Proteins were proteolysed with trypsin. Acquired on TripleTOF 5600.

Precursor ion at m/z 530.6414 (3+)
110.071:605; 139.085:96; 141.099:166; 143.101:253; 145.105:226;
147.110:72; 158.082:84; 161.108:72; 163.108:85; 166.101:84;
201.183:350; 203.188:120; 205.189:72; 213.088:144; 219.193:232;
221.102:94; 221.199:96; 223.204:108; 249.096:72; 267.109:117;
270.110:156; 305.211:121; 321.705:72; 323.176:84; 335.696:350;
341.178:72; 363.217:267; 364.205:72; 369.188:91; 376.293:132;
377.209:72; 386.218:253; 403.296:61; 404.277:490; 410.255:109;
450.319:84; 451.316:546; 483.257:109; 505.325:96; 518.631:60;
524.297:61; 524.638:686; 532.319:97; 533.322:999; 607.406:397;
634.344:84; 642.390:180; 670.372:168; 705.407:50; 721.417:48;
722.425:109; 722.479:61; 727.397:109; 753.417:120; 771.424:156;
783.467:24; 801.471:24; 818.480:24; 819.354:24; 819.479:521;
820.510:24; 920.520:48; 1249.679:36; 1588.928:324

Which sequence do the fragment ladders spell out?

Precursor record: m/z 530.6414 | charge 3+ | neutral mass 1588.902 Da.

Start at 19.018 (water plus a proton) and follow the y series from the C-terminus:
y1 451.316: +432.298 = K(+304.21)
y? 607.406: +156.090 = a gap that may be R, or G + V (this step gives no order)
y? 722.425: +115.019 = D
y? 819.479: +97.054 = P
y? 920.520: +101.041 = T
The whole peptide (MH+) lies 669.39 above the last y ion, matching unidentified residues

Take a proton (1.007) as the start and read the b series from the N-terminus:
b1 404.277: +403.270 = V with the terminal +304.21
b2 533.322: +129.045 = E
b3 670.372: +137.050 = H
b4 771.424: +101.052 = T

Sequence with mass gaps: (itraq8)-VEHTPD[156.090]K(itraq8).

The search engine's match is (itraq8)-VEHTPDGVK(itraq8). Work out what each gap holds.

156.090 Da is GV, whose residues add up to 156.090.
The whole peptide comes to 1588.903 Da, against 1588.902 measured.

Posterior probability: 0.99
Peaks accounted for:
- 110.071: immonium H
- 213.088: PD internal
- 249.096: EH-H2O internal
- 267.109: EH internal
- 305.211: whole tag
- 335.696: b3++
- 376.293: a1
- 377.209: b4-H2O++
- 386.218: b4++
- 404.277: b1
- 410.255: y5++
- 451.316: y1
- 483.257: b6-H2O++
- 505.325: a2
- 524.638: precursor-H2O+++
- 533.322: b2
- 607.406: y3
- 642.390: a3
- 670.372: b3
- 705.407: y4-NH3
- 722.425: y4
- 753.417: b4-H2O
- 771.424: b4
- 801.471: y5-H2O
- 819.479: y5
- 920.520: y6